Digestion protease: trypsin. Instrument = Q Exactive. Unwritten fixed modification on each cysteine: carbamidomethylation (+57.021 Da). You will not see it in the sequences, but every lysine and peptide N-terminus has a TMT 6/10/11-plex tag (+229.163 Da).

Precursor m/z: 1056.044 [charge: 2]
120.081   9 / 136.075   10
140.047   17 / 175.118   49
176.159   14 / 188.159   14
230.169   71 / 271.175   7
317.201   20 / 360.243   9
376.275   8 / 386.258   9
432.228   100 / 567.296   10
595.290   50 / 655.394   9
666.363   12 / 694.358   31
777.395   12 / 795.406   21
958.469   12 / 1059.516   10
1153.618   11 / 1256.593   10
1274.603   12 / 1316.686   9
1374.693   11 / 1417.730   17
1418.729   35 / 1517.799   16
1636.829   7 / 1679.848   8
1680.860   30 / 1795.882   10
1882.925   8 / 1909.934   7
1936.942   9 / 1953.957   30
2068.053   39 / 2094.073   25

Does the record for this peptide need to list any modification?
No modification to report.

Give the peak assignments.
  432.228 b2
  230.169 whole tag
  595.290 b3
  175.118 y1
  694.358 b4
  795.406 b5
  317.201 b1
  1417.730 y12
  777.395 b5-H2O
  666.363 a4
  958.469 b6
  1274.603 b9
  1153.618 y10
  1059.516 b7
  567.296 a3
  1256.593 b9-H2O
  136.075 Y immonium
  1316.686 y11
  120.081 F immonium
  1679.848 y14
  271.175 y2-NH3

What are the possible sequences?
{"SDYVTYTNTVTTFTIR": 0.99}

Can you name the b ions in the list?
b1, b2, b3, b4, b5, b6, b7 and b9.

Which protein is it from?
Calponin-homology (CH) domain-containing protein (NEMVEDRAFT_v1g240553, A7RTE6), residues 1338 to 1353.

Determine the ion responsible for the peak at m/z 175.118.
The peak at m/z 175.118 comes from y1, that is, the last residue (R), charge 1+.

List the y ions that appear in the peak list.
y1, y10, y11, y12 and y14.